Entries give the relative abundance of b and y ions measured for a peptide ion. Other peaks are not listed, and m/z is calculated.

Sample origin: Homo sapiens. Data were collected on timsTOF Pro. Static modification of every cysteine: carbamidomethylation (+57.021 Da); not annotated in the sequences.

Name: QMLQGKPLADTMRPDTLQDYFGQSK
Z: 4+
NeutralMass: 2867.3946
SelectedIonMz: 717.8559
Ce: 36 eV
peaks:
  373.190: 41  # b3
  419.225: 100  # y4
  484.273: 69  # b9++
  558.270: 37  # b5
  566.293: 88  # y5
  592.311: 70  # b11++
  729.357: 50  # y6
  843.401: 63  # y14++
  844.384: 23  # y7
  893.925: 52  # y15++
  951.439: 65  # y16++
  986.957: 57  # y17++
  1043.499: 24  # y18++
  1092.026: 75  # y19++
  1184.584: 43  # y21++

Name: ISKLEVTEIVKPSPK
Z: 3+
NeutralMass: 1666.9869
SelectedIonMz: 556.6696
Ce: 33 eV
peaks:
  201.123: 63  # b2
  244.166: 41  # y2
  428.250: 100  # y4
  499.798: 44  # y9++
  556.345: 61  # y5
  571.345: 30  # b5
  655.414: 38  # y6
  670.395: 62  # y12++
  670.413: 70  # b6
  734.443: 42  # y13++
  768.498: 31  # y7
  777.959: 40  # y14++
  897.540: 26  # y8
  900.504: 17  # b8
  998.588: 39  # y9
  1097.656: 20  # y10
  1226.699: 33  # y11

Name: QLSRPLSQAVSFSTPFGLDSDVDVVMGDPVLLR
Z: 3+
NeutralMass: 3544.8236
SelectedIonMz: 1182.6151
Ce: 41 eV
peaks:
  701.378: 100  # b13++
  712.435: 27  # y6
  769.457: 29  # y7
  900.497: 35  # y8
  981.548: 58  # b9
  999.566: 17  # y9
  1016.529: 55  # b19++
  1022.525: 41  # y19++
  1167.648: 43  # b11
  1224.606: 29  # b23++
  1427.756: 25  # y13

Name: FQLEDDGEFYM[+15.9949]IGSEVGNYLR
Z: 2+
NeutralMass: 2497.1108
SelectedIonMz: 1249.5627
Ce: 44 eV
peaks:
  518.261: 90  # b4
  622.331: 39  # y5
  633.288: 51  # b5
  721.399: 54  # y6
  748.315: 49  # b6
  850.442: 19  # y7
  934.379: 20  # b8
  937.474: 62  # y8
  994.495: 35  # y9
  1107.579: 45  # y10
  1244.511: 100  # b10

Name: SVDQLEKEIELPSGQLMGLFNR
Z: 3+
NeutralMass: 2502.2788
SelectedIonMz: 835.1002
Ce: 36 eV
peaks:
  289.162: 9  # y2
  302.135: 15  # b3
  425.734: 5  # y7++
  430.193: 12  # b4
  436.230: 11  # y3
  465.232: 10  # b8++
  489.763: 13  # y8++
  521.774: 17  # b9++
  543.277: 18  # b5
  549.314: 17  # y4
  586.296: 30  # b10++
  606.336: 88  # y5
  610.316: 100  # y11++
  642.838: 12  # b11++
  666.858: 46  # y12++
  672.320: 13  # b6
  691.364: 17  # b12++
  734.880: 17  # b13++
  737.376: 25  # y6
  763.391: 13  # b14++
  800.415: 5  # b7
  827.420: 14  # b15++
  850.460: 26  # y7
  852.443: 10  # y15++
  883.962: 19  # b16++
  916.490: 10  # y16++
  929.457: 18  # b8
  949.482: 10  # b17++
  977.993: 13  # b18++
  978.519: 11  # y8
  981.012: 13  # y17++
  1035.540: 21  # y9
  1037.554: 10  # y18++
  1042.542: 6  # b9
  1101.583: 9  # y19++
  1108.069: 16  # b20++
  1122.572: 4  # y10
  1159.096: 14  # y20++
  1171.584: 36  # b10
  1219.625: 10  # y11
  1284.668: 9  # b11
  1468.753: 13  # b13

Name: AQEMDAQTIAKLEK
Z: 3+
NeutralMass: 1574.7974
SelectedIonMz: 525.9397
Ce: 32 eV
peaks:
  276.155: 27  # y2
  329.146: 26  # b3
  389.239: 32  # y3
  517.334: 100  # y4
  558.817: 59  # y10++
  588.372: 45  # y5
  646.250: 69  # b6
  802.503: 23  # y7
  930.562: 40  # y8